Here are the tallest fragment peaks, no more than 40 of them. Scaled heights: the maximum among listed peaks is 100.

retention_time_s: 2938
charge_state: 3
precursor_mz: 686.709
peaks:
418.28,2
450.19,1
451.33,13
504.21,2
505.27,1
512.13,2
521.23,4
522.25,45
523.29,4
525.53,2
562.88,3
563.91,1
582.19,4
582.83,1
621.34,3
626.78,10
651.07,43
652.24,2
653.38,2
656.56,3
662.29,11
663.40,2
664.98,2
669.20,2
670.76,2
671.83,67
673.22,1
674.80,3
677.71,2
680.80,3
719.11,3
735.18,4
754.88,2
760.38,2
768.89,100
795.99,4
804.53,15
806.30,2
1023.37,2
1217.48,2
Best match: (+304.21)-DTVC(+57.02)SGVTGAANVAK(+304.21) (99%)
Modifications: a TMTpro tag on the N-terminus, carbamidomethylation on C4 and a TMTpro tag on K15; Elemental formula: C74[13C]14H150N20[15N]4O29S; Calculated monoisotopic mass: 2057.1072 Da; Cleavages seen: 7 of 14; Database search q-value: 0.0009; Protein's organism: Homo sapiens; Measured neutral mass: 2057.105 Da; Order taken from the database: D1-T2, V3-T8, G9-A10
Assignments:
m/z 768.89: b13^2
m/z 522.25: y2
m/z 804.53: b14^2
m/z 451.33: y1
m/z 662.29: b11^2
m/z 626.78: b10^2
m/z 582.19: b9-H2O^2
m/z 523.29: y2+i
m/z 521.23: b2
m/z 562.88: b8^2
m/z 621.34: y3
m/z 680.80: precursor-H2O^3

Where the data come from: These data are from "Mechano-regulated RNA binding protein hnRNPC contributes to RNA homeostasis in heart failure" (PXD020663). This sample is of Homo sapiens origin. The enzyme used for digestion was trypsin. MS/MS on Orbitrap Fusion Lumos, fragmentation by CID. Fragment tolerance: 0.5 m/z.